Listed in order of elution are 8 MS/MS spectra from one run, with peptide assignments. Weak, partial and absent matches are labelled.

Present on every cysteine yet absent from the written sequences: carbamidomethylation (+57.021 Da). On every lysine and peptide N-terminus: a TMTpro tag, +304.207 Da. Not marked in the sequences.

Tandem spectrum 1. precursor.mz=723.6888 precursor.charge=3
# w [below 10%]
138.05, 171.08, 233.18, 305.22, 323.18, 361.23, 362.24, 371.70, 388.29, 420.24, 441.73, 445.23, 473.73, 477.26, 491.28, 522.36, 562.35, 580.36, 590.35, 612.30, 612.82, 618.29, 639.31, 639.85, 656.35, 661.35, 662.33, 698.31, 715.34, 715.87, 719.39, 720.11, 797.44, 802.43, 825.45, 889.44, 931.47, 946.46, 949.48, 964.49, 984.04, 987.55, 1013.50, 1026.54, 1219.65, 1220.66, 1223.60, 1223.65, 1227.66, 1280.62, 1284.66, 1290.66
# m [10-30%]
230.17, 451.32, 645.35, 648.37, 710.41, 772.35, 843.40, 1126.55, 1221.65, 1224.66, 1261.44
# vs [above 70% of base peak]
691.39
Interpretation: GP[Oxidation]P[Oxidation]GPM[Oxidation]GPP[Oxidation]GLAGPP[Oxidation]GESGR (0.65); or anything else (0.35)
Annotation: 362.24 = b1 | 612.30 = y13 2+ | 618.29 = y6 | 645.35 = b4 | 698.31 = y7-NH3 | 715.34 = y7 | 772.35 = y8 | 843.40 = y9 | 889.44 = b6 | 946.46 = b7 | 1013.50 = y11 | 1126.55 = y12 | 1223.60 = y13 | 1280.62 = y14

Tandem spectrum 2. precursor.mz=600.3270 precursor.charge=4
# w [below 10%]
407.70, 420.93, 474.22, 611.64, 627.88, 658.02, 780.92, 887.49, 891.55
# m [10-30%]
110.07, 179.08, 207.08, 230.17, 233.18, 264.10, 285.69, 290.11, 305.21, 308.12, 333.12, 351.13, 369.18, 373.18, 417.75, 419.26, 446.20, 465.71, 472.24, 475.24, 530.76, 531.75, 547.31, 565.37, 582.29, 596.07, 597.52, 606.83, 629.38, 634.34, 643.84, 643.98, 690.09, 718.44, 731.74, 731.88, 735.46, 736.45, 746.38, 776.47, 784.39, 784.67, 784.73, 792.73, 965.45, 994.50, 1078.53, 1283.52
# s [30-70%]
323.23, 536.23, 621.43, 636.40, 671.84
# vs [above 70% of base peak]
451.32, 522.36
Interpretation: NQSSEDILRDAQ[Deamidated]VANK with an M+1 precursor (0.80); or NQSSEDILRDAQVANK with an M+2 precursor (0.05)
Deamidation and a 13C precursor both add about 1 Da.
Taxon: Homo sapiens
Annotation (first sequence): 305.21 = tag ion | 419.26 = b1 | 451.32 = y1 | 547.31 = b2 | 565.37 = y2 | 634.34 = b3 | 636.40 = y3 | 718.44 = y4-NH3 | 731.88 = b10 2+ | 735.46 = y4 | 965.45 = b6 | 1078.53 = b7

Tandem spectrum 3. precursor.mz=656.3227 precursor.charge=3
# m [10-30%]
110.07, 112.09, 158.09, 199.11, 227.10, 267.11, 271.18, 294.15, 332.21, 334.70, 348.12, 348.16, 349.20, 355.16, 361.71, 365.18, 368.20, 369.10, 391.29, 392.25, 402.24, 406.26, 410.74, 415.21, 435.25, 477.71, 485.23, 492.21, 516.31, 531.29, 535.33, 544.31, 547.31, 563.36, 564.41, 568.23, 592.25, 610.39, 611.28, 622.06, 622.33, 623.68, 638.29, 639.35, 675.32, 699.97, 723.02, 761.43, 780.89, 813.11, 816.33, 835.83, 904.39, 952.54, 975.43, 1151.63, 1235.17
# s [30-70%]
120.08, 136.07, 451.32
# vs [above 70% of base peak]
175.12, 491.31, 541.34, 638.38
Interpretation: SVFPEQANN[Deamidated]NEWAR (0.80); or SVFPEQAN[Deamidated]NNEWAR (0.20)
These differ only in where the modification sits.
Taxon: Homo sapiens
Annotation (first sequence): 112.09 = immonium R-NH3 | 120.08 = immonium F | 158.09 = y1-NH3 | 175.12 = y1 | 355.16 = int PEQ | 392.25 = b1 | 415.21 = y3-NH3 | 491.31 = b2 | 610.39 = a3 | 638.38 = b3 | 675.32 = y5 | 904.39 = y7 | 975.43 = y8

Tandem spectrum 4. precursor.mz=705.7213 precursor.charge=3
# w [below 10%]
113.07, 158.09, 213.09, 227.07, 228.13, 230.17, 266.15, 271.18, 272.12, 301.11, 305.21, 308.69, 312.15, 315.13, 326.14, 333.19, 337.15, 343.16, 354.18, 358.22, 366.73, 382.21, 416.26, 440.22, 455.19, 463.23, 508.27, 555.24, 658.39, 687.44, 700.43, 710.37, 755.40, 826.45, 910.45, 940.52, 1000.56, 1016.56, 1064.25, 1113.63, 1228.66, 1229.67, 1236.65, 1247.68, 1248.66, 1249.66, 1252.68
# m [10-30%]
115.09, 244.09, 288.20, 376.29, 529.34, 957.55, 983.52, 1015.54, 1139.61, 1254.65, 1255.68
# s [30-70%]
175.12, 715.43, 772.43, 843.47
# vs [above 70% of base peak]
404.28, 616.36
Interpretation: VPDVQDGVRAN[Deamidated]ELQLR with an M+1 precursor (0.90)
Modifications: deamidation on N11
Chemical formula: C84[13C]7H153N25[15N]2O30
Calculated monoisotopic mass: 2113.1452 Da
Taxon: Homo sapiens
Residues the ladder does not order: P2-D3, Q5-G7, R9-N11
Annotation: 158.09 = y1-NH3 | 175.12 = y1 | 213.09 = int PD | 228.13 = int VQ | 244.09 = int QD | 271.18 = y2-NH3 | 272.12 = int DGV | 288.20 = y2 | 301.11 = int QDG | 305.21 = tag ion | 312.15 = int PDV | 343.16 = int DVQ | 376.29 = a1 | 404.28 = b1 | 416.26 = y3 | 440.22 = int PDVQ | 529.34 = y4 | 555.24 = int PDVQD | 616.36 = b3 | 658.39 = y5 | 715.43 = b4 | 755.40 = y6-H2O | 826.45 = y7-H2O | 983.52 = y8-NH3 | 1000.56 = y8 | 1015.54 = b7 | 1139.61 = y10-NH3 | 1254.65 = y11-NH3

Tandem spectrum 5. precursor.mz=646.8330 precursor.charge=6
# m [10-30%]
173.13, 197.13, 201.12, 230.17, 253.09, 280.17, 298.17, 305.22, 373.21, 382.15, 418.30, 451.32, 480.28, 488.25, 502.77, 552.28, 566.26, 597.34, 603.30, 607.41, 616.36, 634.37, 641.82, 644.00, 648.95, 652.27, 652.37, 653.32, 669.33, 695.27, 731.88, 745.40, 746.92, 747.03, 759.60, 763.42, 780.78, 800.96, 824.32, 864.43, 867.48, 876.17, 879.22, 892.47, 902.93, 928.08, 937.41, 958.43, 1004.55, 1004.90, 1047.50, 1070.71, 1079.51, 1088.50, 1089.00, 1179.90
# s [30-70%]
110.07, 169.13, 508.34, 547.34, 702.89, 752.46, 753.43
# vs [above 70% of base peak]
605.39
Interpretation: LESEETM[Oxidation]VLEAHDAQGDVPVTVTVHDFPGK with an M+1 precursor (0.98)
Modifications: oxidation on M7
Chemical formula: C157[13C]14H270N38[15N]4O57S
Calculated monoisotopic mass: 3873.9592 Da
Taxon: Homo sapiens
Residues the ladder does not order: T6-D13, A14-D17, P19-V20, V22-V24
Annotation: 110.07 = immonium H | 169.13 = int VP-CO | 173.13 = int VT-CO | 197.13 = int VP | 201.12 = int VT | 253.09 = int HD | 280.17 = int PVT-H2O | 298.17 = int PVT | 305.22 = tag ion | 418.30 = b1 | 451.32 = y1 | 502.77 = y6 2+ | 508.34 = y2 | 547.34 = b2 | 605.39 = y3 | 616.36 = b3-H2O | 634.37 = b3 | 652.37 = y9 2+ | 702.89 = y10 2+ | 745.40 = b4-H2O | 752.46 = y4 | 763.42 = b4 | 800.96 = y12 2+ | 867.48 = y5 | 892.47 = b5 | 902.93 = b13 2+ | 1004.55 = y6 | 1079.51 = b17-H2O 2+ | 1088.50 = b17 2+ | 1089.00 = b17 2+ isotope

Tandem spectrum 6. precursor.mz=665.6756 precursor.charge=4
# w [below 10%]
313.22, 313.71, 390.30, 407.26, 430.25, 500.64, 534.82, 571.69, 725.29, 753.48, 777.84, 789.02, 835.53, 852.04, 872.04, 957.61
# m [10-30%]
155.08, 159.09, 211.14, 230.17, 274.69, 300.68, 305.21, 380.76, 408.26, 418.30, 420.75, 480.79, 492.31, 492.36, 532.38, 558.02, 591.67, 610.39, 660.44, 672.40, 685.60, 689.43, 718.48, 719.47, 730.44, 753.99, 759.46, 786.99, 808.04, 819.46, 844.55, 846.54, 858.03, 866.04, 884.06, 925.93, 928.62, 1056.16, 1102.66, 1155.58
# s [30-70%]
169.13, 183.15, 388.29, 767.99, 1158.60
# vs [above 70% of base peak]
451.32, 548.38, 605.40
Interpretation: LRN[Deamidated]VSNLKPVPLIGPK with an M+1 precursor (0.50); or anything else (0.50)
Annotation: 155.08 = int GP | 183.15 = int PL-CO | 211.14 = int PL | 274.69 = y2 2+ | 305.21 = tag ion | 390.30 = a1 | 407.26 = int PVPL | 418.30 = b1 | 451.32 = y1 | 548.38 = y2 | 605.40 = y3 | 660.44 = int NLK | 672.40 = b3-NH3 | 689.43 = b3 | 718.48 = y4 | 759.46 = b8-NH3 2+ | 767.99 = b8 2+ | 866.04 = b10 2+ | 884.06 = y11-NH3 2+ | 928.62 = y6 | 1056.16 = b14 2+ | 1102.66 = b7

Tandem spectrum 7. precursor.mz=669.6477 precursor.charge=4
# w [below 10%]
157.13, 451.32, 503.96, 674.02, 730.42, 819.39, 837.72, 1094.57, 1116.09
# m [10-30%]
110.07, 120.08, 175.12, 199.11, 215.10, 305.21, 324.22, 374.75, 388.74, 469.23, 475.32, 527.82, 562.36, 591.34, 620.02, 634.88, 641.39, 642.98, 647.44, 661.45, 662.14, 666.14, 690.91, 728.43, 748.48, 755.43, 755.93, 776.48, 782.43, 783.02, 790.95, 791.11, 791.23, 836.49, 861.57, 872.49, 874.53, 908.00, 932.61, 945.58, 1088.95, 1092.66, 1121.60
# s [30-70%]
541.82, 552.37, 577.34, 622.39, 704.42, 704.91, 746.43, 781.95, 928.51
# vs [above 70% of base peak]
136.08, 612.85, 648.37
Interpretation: ASAGLLGAHAAAITAYALTLT[Dehydrated]K (0.45); or ASAGLLGAHAAAITAYALT[Dehydrated]LTK (0.25); or anything else (0.30)
These differ only in where the modification sits.
Annotation (first sequence): 110.07 = immonium H | 136.08 = immonium Y | 305.21 = tag ion | 324.22 = y3 2+ | 374.75 = y4 2+ | 451.32 = y1 | 541.82 = b9 2+ | 577.34 = b10 2+ | 591.34 = b4 | 612.85 = b11 2+ | 647.44 = y3 | 648.37 = b12 2+ | 690.91 = y10 2+ | 704.42 = b5 | 704.91 = b13 2+ | 746.43 = b14-H2O 2+ | 748.48 = y4 | 755.43 = b14 2+ | 755.93 = b14 2+ isotope | 781.95 = b15-H2O 2+ | 790.95 = b15 2+ | 861.57 = y5 | 872.49 = b16 2+ | 874.53 = b7 | 908.00 = b17 2+ | 932.61 = y6 | 945.58 = b8

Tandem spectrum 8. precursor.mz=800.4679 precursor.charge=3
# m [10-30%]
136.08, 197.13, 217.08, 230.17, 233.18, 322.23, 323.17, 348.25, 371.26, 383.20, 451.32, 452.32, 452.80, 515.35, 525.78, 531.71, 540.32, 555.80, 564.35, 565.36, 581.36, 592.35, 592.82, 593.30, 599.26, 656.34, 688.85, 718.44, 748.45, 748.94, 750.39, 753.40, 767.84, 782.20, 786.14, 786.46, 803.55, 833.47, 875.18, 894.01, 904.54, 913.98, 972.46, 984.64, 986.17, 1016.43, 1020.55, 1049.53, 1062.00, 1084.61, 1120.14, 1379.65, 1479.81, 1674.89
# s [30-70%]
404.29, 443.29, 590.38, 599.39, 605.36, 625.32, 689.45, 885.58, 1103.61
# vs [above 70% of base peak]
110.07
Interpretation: VVSVLTVLHQDWLN[Ammonia-loss]GK (0.40); or anything else (0.60)
Annotation: 110.07 = immonium H | 404.29 = b1 | 451.32 = y1 | 590.38 = b3 | 605.36 = y3 | 689.45 = b4 | 718.44 = y4 | 748.45 = b11 2+ | 748.94 = b11 2+ isotope | 885.58 = b6-H2O | 904.54 = y5 | 984.64 = b7-H2O | 1479.81 = y10-NH3

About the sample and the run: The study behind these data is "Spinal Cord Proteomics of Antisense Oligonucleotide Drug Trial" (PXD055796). Organism(s): Homo sapiens. Sample details: run type: fraction series; material: spinal cord tissue; extract: high-pH reversed-phase peptide fraction; fraction: 56. Digestion protease: trypsin. The instrument in this experiment was Orbitrap Astral; ions were fragmented by HCD.